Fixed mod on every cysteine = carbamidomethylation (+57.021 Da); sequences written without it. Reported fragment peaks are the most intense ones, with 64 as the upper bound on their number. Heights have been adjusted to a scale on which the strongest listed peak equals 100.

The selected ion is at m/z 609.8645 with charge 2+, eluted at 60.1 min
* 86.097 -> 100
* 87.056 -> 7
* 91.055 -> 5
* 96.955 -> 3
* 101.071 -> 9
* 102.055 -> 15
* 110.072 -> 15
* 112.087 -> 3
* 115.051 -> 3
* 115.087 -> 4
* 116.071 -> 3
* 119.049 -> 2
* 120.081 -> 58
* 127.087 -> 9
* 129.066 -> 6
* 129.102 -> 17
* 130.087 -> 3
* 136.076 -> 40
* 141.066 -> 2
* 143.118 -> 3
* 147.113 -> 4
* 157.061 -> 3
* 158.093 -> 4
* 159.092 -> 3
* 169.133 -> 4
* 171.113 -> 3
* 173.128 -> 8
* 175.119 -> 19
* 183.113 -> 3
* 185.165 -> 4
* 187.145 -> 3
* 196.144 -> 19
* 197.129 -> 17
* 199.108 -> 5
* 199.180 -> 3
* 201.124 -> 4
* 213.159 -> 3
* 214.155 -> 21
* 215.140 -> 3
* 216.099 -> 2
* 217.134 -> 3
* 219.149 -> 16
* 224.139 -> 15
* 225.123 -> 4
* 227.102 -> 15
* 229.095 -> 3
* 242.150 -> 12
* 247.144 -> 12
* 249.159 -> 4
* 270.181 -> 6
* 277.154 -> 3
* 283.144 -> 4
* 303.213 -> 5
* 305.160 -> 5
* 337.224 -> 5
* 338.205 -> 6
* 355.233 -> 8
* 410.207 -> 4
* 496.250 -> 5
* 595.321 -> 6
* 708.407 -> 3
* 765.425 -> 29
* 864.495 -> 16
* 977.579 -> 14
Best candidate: QLLVGLVSSFR (confidence 99%)
Elemental formula: C56H95N15O15; Precursor error: +1.0 ppm; Observed mass: 1217.714 Da
Fragment ions: immonium L/I 86.097, a1 101.071, immonium R-NH3 112.087, immonium F 120.081, int(GL-CO) 143.118, y1-NH3 158.093, int(GL) 171.113, y1 175.119, int(LV-CO) 185.165, int(LV) 213.159, a2 214.155, b2-H2O 224.139, b2-NH3 225.123, b2 242.150, int(LVG) 270.181, y2-NH3 305.160, b3-H2O 337.224, b3-NH3 338.205, b3 355.233, y4 496.250, y5 595.321, y6 708.407, y7 765.425, y8 864.495, y9 977.579

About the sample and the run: Proteolysis was carried out with trypsin. The data were collected using HCD fragmentation.